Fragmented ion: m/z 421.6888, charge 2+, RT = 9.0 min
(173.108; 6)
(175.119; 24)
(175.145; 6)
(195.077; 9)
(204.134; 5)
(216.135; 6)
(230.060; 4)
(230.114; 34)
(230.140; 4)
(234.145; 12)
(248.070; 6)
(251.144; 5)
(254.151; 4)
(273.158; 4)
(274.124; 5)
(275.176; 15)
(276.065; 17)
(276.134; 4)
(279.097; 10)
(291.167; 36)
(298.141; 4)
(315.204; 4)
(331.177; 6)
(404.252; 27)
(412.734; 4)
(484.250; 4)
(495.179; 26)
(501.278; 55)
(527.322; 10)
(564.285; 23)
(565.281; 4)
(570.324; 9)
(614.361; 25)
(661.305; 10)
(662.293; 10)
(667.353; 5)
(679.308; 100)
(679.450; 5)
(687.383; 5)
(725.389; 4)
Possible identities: {"YDC[Carbamidomethyl]LGSK": "99%"}
Elemental formula: C35H55N9O13S
Calculated mass: 841.3640 Da
Precursor error: -1.1 ppm
Matched intensity: 46%
Observed mass: 841.363 Da
Order not fixed by the main ion series: S6-K7
What each peak is: 234.145 y2 | 291.167 y3 | 404.252 y4 | 564.285 y5 | 679.308 y6 | 279.097 b2 | 216.135 y2-H2O | 273.158 y3-H2O | 661.305 y6-H2O | 248.070 DC[Carbamidomethyl]-CO internal | 274.124 C[Carbamidomethyl]L internal | 276.065 DC[Carbamidomethyl] internal

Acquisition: The origin of the sample is Mustela nigripes. Recorded for this sample: material: semen (pooled by diet group); method: C18 nanoLC 60 min, Orbitrap Exploris 480, data-dependent acquisition. The protein sample was treated with trypsin for digestion.